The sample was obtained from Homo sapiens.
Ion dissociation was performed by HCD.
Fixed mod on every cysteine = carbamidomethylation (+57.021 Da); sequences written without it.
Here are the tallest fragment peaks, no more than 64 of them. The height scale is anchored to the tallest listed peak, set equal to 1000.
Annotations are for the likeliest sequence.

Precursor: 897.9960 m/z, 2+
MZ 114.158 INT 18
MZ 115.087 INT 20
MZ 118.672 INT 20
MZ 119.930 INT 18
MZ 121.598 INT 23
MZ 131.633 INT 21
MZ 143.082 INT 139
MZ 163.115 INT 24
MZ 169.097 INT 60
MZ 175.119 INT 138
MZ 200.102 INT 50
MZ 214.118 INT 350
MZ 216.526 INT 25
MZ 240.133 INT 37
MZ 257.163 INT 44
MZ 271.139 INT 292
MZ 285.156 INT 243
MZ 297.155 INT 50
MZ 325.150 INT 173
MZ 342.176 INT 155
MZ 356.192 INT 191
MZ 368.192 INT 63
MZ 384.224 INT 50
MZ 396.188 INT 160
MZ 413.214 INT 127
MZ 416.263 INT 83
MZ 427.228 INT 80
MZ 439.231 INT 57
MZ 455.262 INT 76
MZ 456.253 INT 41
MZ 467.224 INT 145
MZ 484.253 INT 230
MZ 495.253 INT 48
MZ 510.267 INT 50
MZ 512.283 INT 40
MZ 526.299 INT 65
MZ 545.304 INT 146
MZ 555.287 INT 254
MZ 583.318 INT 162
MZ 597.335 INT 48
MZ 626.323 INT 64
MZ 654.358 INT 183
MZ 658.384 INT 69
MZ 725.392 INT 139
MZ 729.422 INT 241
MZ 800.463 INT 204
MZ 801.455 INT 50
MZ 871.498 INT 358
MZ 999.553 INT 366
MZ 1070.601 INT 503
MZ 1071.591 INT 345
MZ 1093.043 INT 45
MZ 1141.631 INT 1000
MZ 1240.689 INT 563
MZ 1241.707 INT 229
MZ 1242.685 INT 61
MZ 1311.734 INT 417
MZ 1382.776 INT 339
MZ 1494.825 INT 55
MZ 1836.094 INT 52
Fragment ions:
- y11+, 1141.631
- y12+, 1240.689
- y10+, 1070.601
- y13+, 1311.734
- y9+, 999.553
- y8+, 871.498
- b3+, 214.118
- y14+, 1382.776
- internal AAQ, 271.139
- b7+, 555.287
- b4+, 285.156
- y6+, 729.422
- b6+, 484.253
- y7+, 800.463
- b8+, 654.358
- b5-NH3+, 396.188
- internal AAAQ, 342.176
- y4+, 545.304
- b6-NH3+, 467.224
- b9+, 725.392
- b2+, 143.082
- y1+, 175.119
- b5+, 413.214
- y3+, 416.263
- y5+, 658.384
- internal AQ, 200.102
- a4+, 257.163
- a6+, 456.253
- a2+, 115.087
Peptide call: AAAAQAAVAAQAAALEQLR (prob. 99%)
Mods: none; Precursor mass error: +1.5 ppm; Share of listed intensity explained: 75%; Organism: Homo sapiens; Order taken from the database: Q17-L18